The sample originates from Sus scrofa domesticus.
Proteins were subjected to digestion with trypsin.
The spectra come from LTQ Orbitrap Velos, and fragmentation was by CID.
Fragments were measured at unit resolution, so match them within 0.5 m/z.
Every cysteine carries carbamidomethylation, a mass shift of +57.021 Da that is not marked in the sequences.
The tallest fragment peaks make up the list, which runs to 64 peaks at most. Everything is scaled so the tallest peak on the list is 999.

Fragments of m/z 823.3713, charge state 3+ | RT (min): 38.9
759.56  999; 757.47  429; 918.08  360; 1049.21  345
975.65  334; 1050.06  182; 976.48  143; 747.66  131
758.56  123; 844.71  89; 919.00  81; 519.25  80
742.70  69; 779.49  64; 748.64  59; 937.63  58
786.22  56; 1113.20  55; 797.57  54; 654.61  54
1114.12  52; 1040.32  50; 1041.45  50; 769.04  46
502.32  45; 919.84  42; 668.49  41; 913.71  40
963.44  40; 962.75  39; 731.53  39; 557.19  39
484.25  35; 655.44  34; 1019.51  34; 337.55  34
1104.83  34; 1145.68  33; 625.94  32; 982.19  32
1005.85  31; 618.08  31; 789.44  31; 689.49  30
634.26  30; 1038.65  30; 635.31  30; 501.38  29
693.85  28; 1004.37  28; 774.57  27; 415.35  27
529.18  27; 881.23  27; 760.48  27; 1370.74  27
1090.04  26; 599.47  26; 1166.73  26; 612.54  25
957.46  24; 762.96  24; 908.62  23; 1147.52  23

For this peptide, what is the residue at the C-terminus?
R (arginine).

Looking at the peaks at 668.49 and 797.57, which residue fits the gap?
The separation is 129.08, consistent with glutamate (E) at residue mass 129.04.

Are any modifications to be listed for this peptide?
No, there is none to report.

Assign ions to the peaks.
668.49 = y6 | 797.57 = y7 +E | 625.94 = y10²⁺ +HCR | 654.61 = y11²⁺ +G | 747.66 = y12²⁺ +W | 844.71 = y14²⁺ +GH | 918.08 = y15²⁺ +F | 1049.21 = y17²⁺ +FD | 1113.20 = y18²⁺ +K | 519.25 = b4 | 634.26 = b5 +D | 501.38 = b4-H2O | 502.32 = b4-NH3 | 957.46 = b8-H2O | 759.56 = b19-H2O³⁺ | 975.65 = y16²⁺ or b8

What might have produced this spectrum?
NEKFDFGHWGHCREYTSAAR [0.99]

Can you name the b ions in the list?
b4 and b5.

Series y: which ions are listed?
y6, y7, y10, y11, y12, y14, y15, y17 and y18.

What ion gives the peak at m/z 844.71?
That's y14²⁺ at m/z 844.71, in other words the last 14 residues (GHWGHCREYTSAAR), charge 2+.